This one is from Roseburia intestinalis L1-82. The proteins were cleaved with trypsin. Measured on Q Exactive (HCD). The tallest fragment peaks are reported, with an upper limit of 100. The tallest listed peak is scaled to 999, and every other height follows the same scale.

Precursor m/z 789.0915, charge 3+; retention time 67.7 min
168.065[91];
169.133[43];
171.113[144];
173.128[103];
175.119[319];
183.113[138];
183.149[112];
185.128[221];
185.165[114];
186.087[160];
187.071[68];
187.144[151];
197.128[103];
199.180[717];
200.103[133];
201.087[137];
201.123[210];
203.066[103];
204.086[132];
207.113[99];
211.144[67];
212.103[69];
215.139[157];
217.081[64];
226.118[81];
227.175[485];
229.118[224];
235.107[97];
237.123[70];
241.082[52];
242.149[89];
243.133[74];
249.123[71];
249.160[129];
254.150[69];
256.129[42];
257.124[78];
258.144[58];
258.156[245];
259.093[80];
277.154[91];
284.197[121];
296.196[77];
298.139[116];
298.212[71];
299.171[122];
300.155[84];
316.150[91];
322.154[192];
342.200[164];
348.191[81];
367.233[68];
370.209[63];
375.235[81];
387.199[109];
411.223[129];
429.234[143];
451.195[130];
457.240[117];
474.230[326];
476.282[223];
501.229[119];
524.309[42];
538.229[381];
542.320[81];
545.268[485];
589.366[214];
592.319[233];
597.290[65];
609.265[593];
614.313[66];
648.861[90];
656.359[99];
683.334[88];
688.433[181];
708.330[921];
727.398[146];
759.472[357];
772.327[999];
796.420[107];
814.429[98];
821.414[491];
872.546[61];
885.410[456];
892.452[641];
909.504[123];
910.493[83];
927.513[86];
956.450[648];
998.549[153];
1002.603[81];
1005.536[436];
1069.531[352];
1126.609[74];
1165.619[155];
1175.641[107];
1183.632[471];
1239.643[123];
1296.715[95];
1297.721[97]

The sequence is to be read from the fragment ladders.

The precursor is at m/z 789.0915, its charge is 3+, and its neutral mass is 2364.253 Da.

The y ladder begins at 19.018 (water plus a proton) and is read from the C-terminus:
y1 175.119: +156.101 = R
y2 322.154: +147.035 = M(+15.99)
y3 451.195: +129.041 = E
y4 538.229: +87.034 = S
y5 609.265: +71.036 = A
y6 772.327: +163.062 = Y
y7 885.410: +113.083 = L/I
y8 956.450: +71.040 = A
y9 1069.531: +113.081 = L/I
y11 1239.643: +170.112 = a gap that could be A + V, or G + L/I
From the end of the y ladder to the whole peptide (MH+): 1125.62 = an unresolved gap

b ions read from the N-terminal end; the starting point is a proton (1.007):
b2 227.175: +226.168 = possibly L/I + L/I
b3 342.200: +115.025 = D
b4 429.234: +87.034 = S
b5 542.320: +113.086 = L/I
b6 656.359: +114.039 = N
b7 727.398: +71.039 = A
b8 814.429: +87.031 = S
b9 927.513: +113.084 = L/I
b10 998.549: +71.036 = A
b11 1126.609: +128.060 = Q
b12 1183.632: +57.023 = G
b13 1296.715: +113.083 = L/I

The steps fix {226.168}DSLNASLAQGLLALYASEM(ox)R, where a mass stands for residues that they leave open. L = Leu or Ile.

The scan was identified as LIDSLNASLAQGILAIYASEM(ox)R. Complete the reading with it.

226.168: LI, 226.168 by calculation
Peptide mass: 2364.236 Da (calculated).

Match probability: 99%
Peak assignments: 171.113 = internal GI; 173.128 = internal SL-CO; 175.119 = y1; 183.113 = internal SL-H2O; 185.128 = internal LA; 186.087 = internal NA; 199.180 = a2; 200.103 = internal AQ; 201.123 = internal SL; 203.066 = internal DS; 207.113 = internal YA-CO; 217.081 = internal SE; 227.175 = b2; 229.118 = internal ID; 235.107 = internal YA; 249.160 = internal IY-CO; 257.124 = internal AQG; 258.156 = y2-CH4SO; 277.154 = internal IY; 284.197 = internal GIL; 298.139 = internal IDS-H2O; 298.212 = internal ILA; 299.171 = internal LNA; 316.150 = internal IDS; 322.154 = y2; 342.200 = b3; 348.191 = internal AIY; 370.209 = internal LAQG; 387.199 = y3-CH4SO; 411.223 = b4-H2O; 429.234 = b4; 451.195 = y3; 474.230 = y4-CH4SO; 524.309 = b5-H2O; 538.229 = y4; 542.320 = b5; 545.268 = y5-CH4SO; 609.265 = y5; 656.359 = b6; 708.330 = y6-CH4SO; 727.398 = b7; 772.327 = y6; 796.420 = b8-H2O; 814.429 = b8; 821.414 = y7-CH4SO; 885.410 = y7; 892.452 = y8-CH4SO; 909.504 = b9-H2O; 910.493 = b9-NH3; 927.513 = b9; 956.450 = y8; 998.549 = b10; 1005.536 = y9-CH4SO; 1069.531 = y9; 1126.609 = b11; 1165.619 = b12-H2O; 1175.641 = y11-CH4SO; 1183.632 = b12; 1239.643 = y11; 1296.715 = b13; 1297.721 = b13 13C